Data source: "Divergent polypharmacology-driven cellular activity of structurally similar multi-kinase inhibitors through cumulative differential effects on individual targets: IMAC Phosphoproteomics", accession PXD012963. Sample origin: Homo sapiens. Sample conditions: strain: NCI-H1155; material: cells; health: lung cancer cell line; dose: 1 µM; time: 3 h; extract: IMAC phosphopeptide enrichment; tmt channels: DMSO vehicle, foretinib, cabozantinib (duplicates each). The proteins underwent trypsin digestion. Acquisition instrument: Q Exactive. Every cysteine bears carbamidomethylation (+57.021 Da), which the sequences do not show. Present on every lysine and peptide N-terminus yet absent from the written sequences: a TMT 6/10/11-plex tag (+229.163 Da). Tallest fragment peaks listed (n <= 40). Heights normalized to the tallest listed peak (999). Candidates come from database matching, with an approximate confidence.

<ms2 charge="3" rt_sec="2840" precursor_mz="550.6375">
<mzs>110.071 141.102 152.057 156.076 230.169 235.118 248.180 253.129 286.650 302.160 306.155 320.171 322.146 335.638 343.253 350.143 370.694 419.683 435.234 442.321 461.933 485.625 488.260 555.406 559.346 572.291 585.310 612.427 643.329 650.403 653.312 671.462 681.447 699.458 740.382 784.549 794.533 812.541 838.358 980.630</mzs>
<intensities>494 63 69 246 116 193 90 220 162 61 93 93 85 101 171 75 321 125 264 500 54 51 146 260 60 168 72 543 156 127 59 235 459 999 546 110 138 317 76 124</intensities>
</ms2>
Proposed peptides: {"LVIGSLPAHLS(+79.97)PH": "near certain, 99%"}
Modified residues: phosphorylation on S11 | Molecular formula: C70[13C]4H122N18[15N]O21P | Theoretical neutral mass: 1648.8905 Da | Cleavage: one end was not made by the enzyme | Residues whose order the peaks leave open: P7-A8, L10-S11
Peaks accounted for: 110.071 is immonium H, 156.076 is y1, 230.169 is cleaved tag, 235.118 is y2-H2O, 253.129 is y2, 286.650 is y5-H3PO4++, 306.155 is internal PAH, 322.146 is y3-H3PO4, 335.638 is y5++, 343.253 is b1, 370.694 is y7-H3PO4++, 419.683 is y7++, 435.234 is y4-H3PO4, 442.321 is b2, 555.406 is b3, 559.346 is b9++, 572.291 is y5-H3PO4, 612.427 is b4, 643.329 is y6-H3PO4, 650.403 is b11-H3PO4++, 671.462 is a5, 681.447 is b5-H2O, 699.458 is b5, 740.382 is y7-H3PO4, 784.549 is a6, 794.533 is b6-H2O, 812.541 is b6, 838.358 is y7, 980.630 is b8